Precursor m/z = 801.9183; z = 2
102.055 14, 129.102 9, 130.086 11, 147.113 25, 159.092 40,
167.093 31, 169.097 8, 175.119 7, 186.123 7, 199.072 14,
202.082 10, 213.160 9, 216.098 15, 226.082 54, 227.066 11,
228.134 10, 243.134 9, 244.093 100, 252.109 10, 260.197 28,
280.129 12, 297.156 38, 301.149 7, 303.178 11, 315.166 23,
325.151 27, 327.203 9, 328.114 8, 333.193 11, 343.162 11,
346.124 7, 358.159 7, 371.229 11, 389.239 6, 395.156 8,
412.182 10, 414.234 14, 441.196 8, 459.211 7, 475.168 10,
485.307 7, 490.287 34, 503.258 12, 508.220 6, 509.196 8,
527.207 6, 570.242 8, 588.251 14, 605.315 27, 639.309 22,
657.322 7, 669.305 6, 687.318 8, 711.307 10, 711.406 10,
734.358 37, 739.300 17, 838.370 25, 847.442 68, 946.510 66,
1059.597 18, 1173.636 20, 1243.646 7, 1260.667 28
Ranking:
1. ENVSNLVIEDTELK - very high, 99%
Chemical formula: C68H115N17O27
Calculated mass: 1601.8148 Da
Precursor mass error: +4.5 ppm
Share of listed intensity explained: 70%
Bonds covered: 12 of 13
From protein: Adenylyl cyclase-associated protein 1 (CAP1, Q01518)
Position in protein: 335-348
Order not fixed by the main ion series: E1-N2
Peak annotations:
102.055 14 "a1", 129.102 9 "y1-H2O", 130.086 11 "y1-NH3", 147.113 25 "y1", 159.092 40 "unassigned",
167.093 31 "unassigned", 169.097 8 "unassigned", 175.119 7 "unassigned", 186.123 7 "unassigned", 199.072 14 "unassigned",
202.082 10 "int SN", 213.160 9 "int LV", 216.098 15 "a2", 226.082 54 "b2-H2O", 227.066 11 "b2-NH3",
228.134 10 "int NL", 243.134 9 "int IE", 244.093 100 "b2", 252.109 10 "unassigned", 260.197 28 "y2",
280.129 12 "unassigned", 297.156 38 "unassigned", 301.149 7 "int NVS", 303.178 11 "unassigned", 315.166 23 "a3",
325.151 27 "b3-H2O", 327.203 9 "int NLV", 328.114 8 "int EDT-H2O", 333.193 11 "unassigned", 343.162 11 "b3",
346.124 7 "int EDT", 358.159 7 "int IED", 371.229 11 "y3-H2O", 389.239 6 "y3", 395.156 8 "unassigned",
412.182 10 "b4-H2O", 414.234 14 "int VSNL", 441.196 8 "unassigned", 459.211 7 "int IEDT", 475.168 10 "int EDTE",
485.307 7 "unassigned", 490.287 34 "y4", 503.258 12 "unassigned", 508.220 6 "unassigned", 509.196 8 "unassigned",
527.207 6 "b5-NH3", 570.242 8 "unassigned", 588.251 14 "unassigned", 605.315 27 "y5", 639.309 22 "b6-H2O",
657.322 7 "b6", 669.305 6 "unassigned", 687.318 8 "unassigned", 711.307 10 "unassigned", 711.406 10 "unassigned",
734.358 37 "y6", 739.300 17 "unassigned", 838.370 25 "unassigned", 847.442 68 "y7", 946.510 66 "y8",
1059.597 18 "y9", 1173.636 20 "y10", 1243.646 7 "y11-NH3", 1260.667 28 "y11"

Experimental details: Sampled organism(s): Homo sapiens. Conditions of this sample: clinical group: histologically normal; time: adult; material: esophagus; extract: basic reversed-phase peptide fractionation; method: basic reversed-phase fractionation, LTQ Orbitrap Velos; fraction: 22. Fragmentation was done with HCD.